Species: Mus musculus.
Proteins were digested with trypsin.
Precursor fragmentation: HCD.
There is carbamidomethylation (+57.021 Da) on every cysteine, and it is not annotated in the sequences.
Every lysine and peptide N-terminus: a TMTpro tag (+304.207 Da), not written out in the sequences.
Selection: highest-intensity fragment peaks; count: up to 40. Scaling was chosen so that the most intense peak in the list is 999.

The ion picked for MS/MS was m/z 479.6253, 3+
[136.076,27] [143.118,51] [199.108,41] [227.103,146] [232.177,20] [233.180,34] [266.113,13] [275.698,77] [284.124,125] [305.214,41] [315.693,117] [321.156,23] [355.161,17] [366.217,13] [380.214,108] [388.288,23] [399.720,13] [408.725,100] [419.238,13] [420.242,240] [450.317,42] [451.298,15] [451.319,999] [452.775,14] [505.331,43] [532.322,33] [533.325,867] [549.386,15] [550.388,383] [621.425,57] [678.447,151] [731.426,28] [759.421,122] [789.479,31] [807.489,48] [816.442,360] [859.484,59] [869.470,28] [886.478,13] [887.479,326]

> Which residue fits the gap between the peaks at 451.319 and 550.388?
The two peaks differ by 99.069; this matches valine (V), residue mass 99.068.

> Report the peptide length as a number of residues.
Length: 8 residues.

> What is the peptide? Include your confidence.
1. DLPEGAVK, probability 0.99

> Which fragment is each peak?
- 199.108: int. PE-CO
- 227.103: int. PE
- 266.113: int. PEG-H2O
- 275.698: y2++
- 284.124: int. PEG
- 305.214: cleaved tag
- 355.161: int. PEGA
- 420.242: b1
- 451.319: y1
- 452.775: y6++
- 505.331: a2
- 533.325: b2
- 550.388: y2
- 621.425: y3
- 678.447: y4
- 731.426: a4
- 759.421: b4
- 789.479: y5-H2O
- 807.489: y5
- 816.442: b5
- 859.484: a6
- 869.470: b6-H2O
- 887.479: b6

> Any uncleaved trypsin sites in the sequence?
None present.